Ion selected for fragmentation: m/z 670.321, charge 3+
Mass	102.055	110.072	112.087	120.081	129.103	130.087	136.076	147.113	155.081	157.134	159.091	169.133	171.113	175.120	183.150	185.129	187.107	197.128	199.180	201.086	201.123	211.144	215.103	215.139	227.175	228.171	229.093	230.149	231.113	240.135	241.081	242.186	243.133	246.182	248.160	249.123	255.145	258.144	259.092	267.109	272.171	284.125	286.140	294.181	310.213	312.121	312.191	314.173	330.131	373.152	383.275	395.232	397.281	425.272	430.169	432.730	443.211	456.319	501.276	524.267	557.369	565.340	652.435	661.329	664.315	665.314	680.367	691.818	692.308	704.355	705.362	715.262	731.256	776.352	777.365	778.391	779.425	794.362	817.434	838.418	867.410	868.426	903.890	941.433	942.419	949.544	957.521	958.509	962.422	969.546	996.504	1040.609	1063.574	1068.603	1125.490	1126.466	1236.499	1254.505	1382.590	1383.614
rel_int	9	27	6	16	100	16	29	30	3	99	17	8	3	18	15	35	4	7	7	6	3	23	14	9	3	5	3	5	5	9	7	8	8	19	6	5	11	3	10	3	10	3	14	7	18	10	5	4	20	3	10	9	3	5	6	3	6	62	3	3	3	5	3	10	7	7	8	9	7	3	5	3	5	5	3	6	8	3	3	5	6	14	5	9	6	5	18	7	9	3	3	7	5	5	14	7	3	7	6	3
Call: ALEEAIKEYGEDHEFTK (0.99)
Mods: none; Intensity explained: 46%; Cleavages seen: 13 of 16; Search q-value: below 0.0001; Source protein: Leucine aminopeptidase 2 (ara-1, Q7S785); Residues: 401-417; Protein's organism: Neurospora crassa; Stretches of unproven order: A1-L2, A5-I6, G10-E11
Fragment annotation: imm. E (102.06), imm. H (110.07), imm. F (120.08), y1-H2O (129.10), y1-NH3 (130.09), imm. Y (136.08), y1 (147.11), a2 (157.13), b2 (185.13), y2-H2O (230.15), y2 (248.16), int. EEA-H2O (312.12), b3 (314.17), int. EEA (330.13), y3 (395.23), b4 (443.21), y4 (524.27), y5 (661.33), p-H2O^3 (664.32), y11^2 (691.82), y6 (776.35), y8 (962.42), y9 (1125.49), y10-H2O (1236.50), y10 (1254.51)

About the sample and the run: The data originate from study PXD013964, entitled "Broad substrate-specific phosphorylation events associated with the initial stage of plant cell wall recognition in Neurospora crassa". This sample is of Neurospora crassa origin. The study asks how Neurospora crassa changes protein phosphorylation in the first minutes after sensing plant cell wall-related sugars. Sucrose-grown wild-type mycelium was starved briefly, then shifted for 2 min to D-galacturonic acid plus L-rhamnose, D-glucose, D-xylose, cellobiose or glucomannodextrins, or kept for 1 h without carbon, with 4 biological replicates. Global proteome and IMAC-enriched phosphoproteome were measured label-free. Sample details: strain: FGSC 2489; genotype: wild type; medium: Vogel's salts, pre-grown on 2% sucrose; treatment: D-xylose; dose: 2 mM; time: 2 minute. The enzyme used for digestion was trypsin. Run on Q Exactive.